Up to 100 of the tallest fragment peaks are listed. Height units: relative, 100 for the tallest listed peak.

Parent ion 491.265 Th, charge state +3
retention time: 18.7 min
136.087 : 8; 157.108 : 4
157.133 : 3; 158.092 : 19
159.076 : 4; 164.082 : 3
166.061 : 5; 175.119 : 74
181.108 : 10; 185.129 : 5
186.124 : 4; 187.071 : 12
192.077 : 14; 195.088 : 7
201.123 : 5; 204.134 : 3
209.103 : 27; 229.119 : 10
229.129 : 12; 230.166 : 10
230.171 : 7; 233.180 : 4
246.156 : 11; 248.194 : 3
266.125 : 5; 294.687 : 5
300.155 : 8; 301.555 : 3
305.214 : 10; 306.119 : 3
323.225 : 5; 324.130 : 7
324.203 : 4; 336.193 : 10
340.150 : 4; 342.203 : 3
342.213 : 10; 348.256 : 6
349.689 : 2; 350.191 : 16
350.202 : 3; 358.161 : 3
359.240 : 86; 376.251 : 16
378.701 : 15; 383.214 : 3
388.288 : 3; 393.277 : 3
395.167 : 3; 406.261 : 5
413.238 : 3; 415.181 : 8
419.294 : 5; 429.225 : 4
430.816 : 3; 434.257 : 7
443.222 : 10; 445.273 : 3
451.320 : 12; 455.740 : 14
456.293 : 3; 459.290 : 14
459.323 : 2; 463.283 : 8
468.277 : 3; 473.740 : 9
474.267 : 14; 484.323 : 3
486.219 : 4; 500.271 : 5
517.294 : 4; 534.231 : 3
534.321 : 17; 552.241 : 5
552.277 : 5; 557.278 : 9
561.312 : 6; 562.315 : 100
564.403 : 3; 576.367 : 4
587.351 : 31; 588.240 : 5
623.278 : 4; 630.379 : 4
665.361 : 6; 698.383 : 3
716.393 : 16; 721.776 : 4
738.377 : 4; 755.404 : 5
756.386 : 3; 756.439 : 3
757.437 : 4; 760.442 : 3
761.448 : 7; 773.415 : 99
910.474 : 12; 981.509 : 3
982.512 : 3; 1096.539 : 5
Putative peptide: [+304.2071]-ADAHGELDLAR - 99%
Intensity explained: 74%
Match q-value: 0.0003
Precursor neutral mass: 1470.773 Da
Residues whose order the peaks leave open: none
Peaks accounted for: 175.12 [y1], 246.16 [y2], 359.24 [y3], 474.27 [y4], 587.35 [y5], 716.39 [y6], 773.42 [y7], 910.47 [y8], 455.74 [y8(2+)], 981.51 [y9], 1096.54 [y10], 376.25 [b1], 562.32 [b3], 350.19 [b4(2+)], 378.70 [b5(2+)], 443.22 [b6(2+)], 557.28 [b8(2+)], 157.11 [y1-18], 158.09 [y1-17], 229.13 [y2-17], 342.21 [y3-17], 698.38 [y6-18], 755.40 [y7-18], 348.26 [a1], 463.28 [a2], 534.32 [a3], 157.13 [int. LA-28], 159.08 [int. DA-28], 181.11 [int. AH-28], 185.13 [int. LA], 187.07 [int. DA], 195.09 [int. HG], 201.12 [int. LD-28], 209.10 [int. AH], 229.12 [int. LD], 266.13 [int. AHG], 300.16 [int. GEL], 324.13 [int. DAH], 340.15 [int. ELD-18], 342.20 [int. LDL], 358.16 [int. ELD], 395.17 [int. AHGE], 413.24 [int. LDLA], 415.18 [int. GELD], 305.21 [whole tag], 982.51 [y9 iso1]

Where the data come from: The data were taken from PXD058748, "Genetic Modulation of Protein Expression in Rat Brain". In terms of species, the sample is from Rattus norvegicus. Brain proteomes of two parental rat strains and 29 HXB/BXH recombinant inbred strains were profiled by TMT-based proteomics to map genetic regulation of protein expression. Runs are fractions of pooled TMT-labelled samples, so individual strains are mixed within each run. Sample conditions: material: whole brain. Proteolytic enzyme: trypsin. Recorded with HCD fragmentation (instrument: Orbitrap Fusion).